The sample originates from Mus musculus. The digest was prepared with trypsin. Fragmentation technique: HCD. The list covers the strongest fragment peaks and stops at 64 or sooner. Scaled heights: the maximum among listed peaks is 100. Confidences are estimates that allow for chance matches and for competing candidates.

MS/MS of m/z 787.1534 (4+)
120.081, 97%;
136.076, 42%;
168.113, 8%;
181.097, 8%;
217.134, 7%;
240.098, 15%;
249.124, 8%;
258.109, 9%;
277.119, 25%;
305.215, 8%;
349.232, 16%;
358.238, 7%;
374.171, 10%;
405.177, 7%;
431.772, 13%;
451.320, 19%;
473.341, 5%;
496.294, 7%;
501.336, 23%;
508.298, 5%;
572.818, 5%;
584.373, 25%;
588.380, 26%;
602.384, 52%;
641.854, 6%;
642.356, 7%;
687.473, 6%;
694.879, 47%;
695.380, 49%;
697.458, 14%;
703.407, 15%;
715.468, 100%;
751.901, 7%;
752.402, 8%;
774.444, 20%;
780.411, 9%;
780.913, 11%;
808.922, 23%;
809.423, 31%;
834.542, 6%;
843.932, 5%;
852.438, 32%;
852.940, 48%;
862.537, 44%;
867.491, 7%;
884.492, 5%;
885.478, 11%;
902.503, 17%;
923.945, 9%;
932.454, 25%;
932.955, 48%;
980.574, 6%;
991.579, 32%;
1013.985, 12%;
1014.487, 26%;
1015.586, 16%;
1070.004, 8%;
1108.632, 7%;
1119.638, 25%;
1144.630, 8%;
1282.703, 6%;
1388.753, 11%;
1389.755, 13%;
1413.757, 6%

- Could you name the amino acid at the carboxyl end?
  Lysine, K.

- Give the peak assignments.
  y(1) (451.32); y(2) (588.38); y(3) (703.41); y(4) (774.44); y(5) (902.50); y(6) (1015.59); y(6)(2+) (508.30); y(7) (1144.63); y(7)(2+) (572.82); y(9) (1388.75); y(9)(2+) (694.88); y(10)(2+) (751.90); y(11)(2+) (780.41); y(12)(2+) (808.92); y(13)(2+) (852.44); y(14)(2+) (932.45); y(15)(2+) (1013.99); b(2) (501.34); b(3) (602.38); b(4) (715.47); b(5) (862.54); b(6) (991.58); b(7) (1119.64); b(8) (1282.70); y(5)-H2O (884.49); y(5)-NH3 (885.48); y(13)-NH3(2+) (843.93); y(14)-NH3(2+) (923.95); b(3)-H2O (584.37); b(4)-H2O (697.46); a(2) (473.34); a(4) (687.47); a(5) (834.54); internal EQ-H2O (240.10); internal FE-CO (249.12); internal EQ (258.11); internal FE (277.12); internal PFE (374.17); internal FEQ (405.18); imm. F (120.08); imm. Y (136.08); tag ion (305.22); y(9)(2+)+i (695.38); y(10)(2+)+i (752.40); y(11)(2+)+i (780.91); y(12)(2+)+i (809.42); y(13)(2+)+i (852.94); y(14)(2+)+i (932.96); y(15)(2+)+i (1014.49); y(9)+i (1389.76)

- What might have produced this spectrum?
  (+304.21)-PVTLFEQYC(+57.02)SGGNPFEIQADHK(+304.21)
Conf.: confident, 99%

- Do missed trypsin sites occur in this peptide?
  It has none.